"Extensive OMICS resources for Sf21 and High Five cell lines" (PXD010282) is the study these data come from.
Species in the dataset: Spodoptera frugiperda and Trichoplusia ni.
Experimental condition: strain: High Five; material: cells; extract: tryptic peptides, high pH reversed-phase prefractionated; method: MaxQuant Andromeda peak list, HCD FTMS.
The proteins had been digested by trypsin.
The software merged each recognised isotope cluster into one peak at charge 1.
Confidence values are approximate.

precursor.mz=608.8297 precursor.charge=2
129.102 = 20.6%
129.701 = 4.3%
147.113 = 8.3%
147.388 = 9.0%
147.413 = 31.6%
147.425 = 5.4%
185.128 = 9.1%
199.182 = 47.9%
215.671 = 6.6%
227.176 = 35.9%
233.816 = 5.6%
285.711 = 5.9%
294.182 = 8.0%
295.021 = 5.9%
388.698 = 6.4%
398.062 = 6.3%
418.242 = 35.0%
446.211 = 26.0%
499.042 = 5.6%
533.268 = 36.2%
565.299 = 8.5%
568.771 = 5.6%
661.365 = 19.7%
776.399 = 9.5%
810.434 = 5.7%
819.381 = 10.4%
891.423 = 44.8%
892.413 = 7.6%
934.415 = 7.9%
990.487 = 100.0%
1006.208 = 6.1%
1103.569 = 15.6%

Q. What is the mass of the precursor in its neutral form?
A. By the relation M = (m/z − 1.00728) × 2, M is 1215.645 Da.

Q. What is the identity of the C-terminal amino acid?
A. It is arginine (R).

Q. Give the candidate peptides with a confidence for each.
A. {"LLVDDKN[+0.9840]GVSR": "firm"}

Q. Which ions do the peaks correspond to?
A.
418.242,y4
533.268,y5
661.365,y6
776.399,y7
388.698,y7^2
891.423,y8
446.211,y8^2
990.487,y9
1103.569,y10
227.176,b2
199.182,a2

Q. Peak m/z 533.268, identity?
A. m/z 533.268 is labelled y5, which refers to the last 5 residues (NGVSR), charge 1+.

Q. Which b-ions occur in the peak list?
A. b2.